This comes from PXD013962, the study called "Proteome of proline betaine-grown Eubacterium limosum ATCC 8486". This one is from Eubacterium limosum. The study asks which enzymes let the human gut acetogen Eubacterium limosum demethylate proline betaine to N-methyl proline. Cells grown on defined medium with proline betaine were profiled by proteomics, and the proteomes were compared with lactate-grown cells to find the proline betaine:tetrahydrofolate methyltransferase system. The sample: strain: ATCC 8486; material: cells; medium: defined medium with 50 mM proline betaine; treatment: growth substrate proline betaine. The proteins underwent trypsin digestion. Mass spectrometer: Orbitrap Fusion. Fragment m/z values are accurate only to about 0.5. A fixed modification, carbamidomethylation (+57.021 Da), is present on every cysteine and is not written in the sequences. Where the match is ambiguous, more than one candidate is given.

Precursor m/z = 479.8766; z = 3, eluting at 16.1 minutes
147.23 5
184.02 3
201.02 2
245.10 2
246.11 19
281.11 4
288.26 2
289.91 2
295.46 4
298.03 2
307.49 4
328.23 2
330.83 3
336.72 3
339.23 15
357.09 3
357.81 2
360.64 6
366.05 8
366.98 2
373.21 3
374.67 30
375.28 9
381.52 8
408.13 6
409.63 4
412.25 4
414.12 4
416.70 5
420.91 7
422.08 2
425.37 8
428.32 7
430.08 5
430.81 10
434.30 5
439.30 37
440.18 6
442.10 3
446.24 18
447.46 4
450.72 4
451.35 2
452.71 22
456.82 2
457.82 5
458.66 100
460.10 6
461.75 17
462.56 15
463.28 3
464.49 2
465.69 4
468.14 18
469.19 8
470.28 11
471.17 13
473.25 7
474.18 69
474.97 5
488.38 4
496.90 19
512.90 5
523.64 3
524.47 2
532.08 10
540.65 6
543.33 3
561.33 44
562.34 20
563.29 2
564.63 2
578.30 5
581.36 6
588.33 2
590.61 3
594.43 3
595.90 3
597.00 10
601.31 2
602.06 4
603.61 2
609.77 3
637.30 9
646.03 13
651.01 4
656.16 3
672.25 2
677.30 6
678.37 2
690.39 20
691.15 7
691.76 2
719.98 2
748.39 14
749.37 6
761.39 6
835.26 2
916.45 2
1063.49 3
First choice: M(ox)EREDAEDAEVK
How sure: firm, 99%
Not ruled out: none close
Modifications: oxidation on M1; Cleavages seen: 9 of 11; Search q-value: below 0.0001; From protein: Phasin family protein (B2M23_01605, A0AAC9QRB7); Residues: 101-112; Neutral mass: 1436.608 Da; Order not fixed by the main ion series: R3-D5
Explained peaks: 147.23 [y1]; 246.11 [y2]; 375.28 [y3]; 446.24 [y4]; 561.33 [y5]; 690.39 [y6]; 761.39 [y7]; 581.36 [y10++]; 646.03 [y11++]; 677.30 [b5]; 339.23 [b5++]; 748.39 [b6]; 374.67 [b6++]; 496.90 [b8++]; 1063.49 [b9]; 532.08 [b9++]; 597.00 [b10++]; 428.32 [y4-H2O]; 543.33 [y5-H2O]; 474.18 [prec-H2O+++]; 678.37 [b5 13C]; 749.37 [b6 13C]